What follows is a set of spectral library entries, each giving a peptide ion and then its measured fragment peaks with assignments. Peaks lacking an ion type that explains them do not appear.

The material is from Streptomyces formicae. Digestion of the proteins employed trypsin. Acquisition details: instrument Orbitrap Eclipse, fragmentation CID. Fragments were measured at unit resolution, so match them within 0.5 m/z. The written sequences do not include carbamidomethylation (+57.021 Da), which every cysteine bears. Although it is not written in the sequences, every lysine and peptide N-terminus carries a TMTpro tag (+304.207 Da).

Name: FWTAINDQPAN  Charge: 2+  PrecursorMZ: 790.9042
1280.65=1.000 "b8";
301.12=0.264 "y3";
923.56=0.238 "b5";
1281.64=0.152 "b8 iso1";
658.32=0.115 "y6";
1037.51=0.072 "b6";
641.27=0.059 "y6-NH3";
810.41=0.058 "b4";
1152.54=0.057 "b7";
924.51=0.032 "b5 iso1";
1263.68=0.032 "b8-NH3";
1129.49=0.031 "y10";
638.36=0.031 "b2";
943.46=0.021 "y9"
How sure: near certain

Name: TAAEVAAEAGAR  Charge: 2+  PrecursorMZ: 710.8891
701.83=1.000 "parent-H2O++";
1015.48=0.742 "y11";
1047.45=0.643 "b8";
374.17=0.611 "y4";
744.45=0.457 "y8";
406.18=0.454 "b1";
1246.62=0.442 "b11";
944.47=0.410 "y10";
477.27=0.344 "b2";
645.31=0.324 "y7";
847.50=0.307 "b6";
918.56=0.266 "b7";
873.47=0.212 "y9";
574.29=0.169 "y6";
745.32=0.138 "y8 iso1";
1048.43=0.117 "b8 iso1";
659.36=0.114 "b4-H2O";
548.24=0.106 "b3";
1175.64=0.105 "b10";
1247.70=0.104 "b11 iso1";
1118.56=0.101 "b9";
874.29=0.095 "y9 iso1";
848.30=0.091 "b6 iso1"
How sure: near certain

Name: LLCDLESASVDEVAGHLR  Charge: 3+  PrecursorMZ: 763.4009
896.49=1.000 "y8";
806.45=0.809 "b4";
919.57=0.693 "b5";
1082.57=0.533 "y10";
482.27=0.513 "y4";
1048.54=0.466 "b6";
995.52=0.453 "y9";
553.28=0.443 "y5";
652.42=0.355 "y6";
897.43=0.353 "y8 iso1";
531.38=0.288 "b2";
638.41=0.256 "b9-H2O++";
1206.68=0.250 "b8";
1057.48=0.249 "b17++";
1240.66=0.245 "y12";
691.39=0.242 "b3";
620.89=0.242 "y12++";
807.35=0.215 "b4 iso1";
1083.55=0.214 "y10 iso1";
781.44=0.184 "y7";
1000.99=0.171 "b16++";
418.29=0.169 "b1";
1275.66=0.165 "b9-H2O";
1153.66=0.162 "y11";
687.90=0.153 "b10-H2O++";
647.27=0.148 "b9++";
1049.56=0.125 "b6 iso1";
1117.64=0.120 "b7-H2O";
425.29=0.119 "y3"
How sure: near certain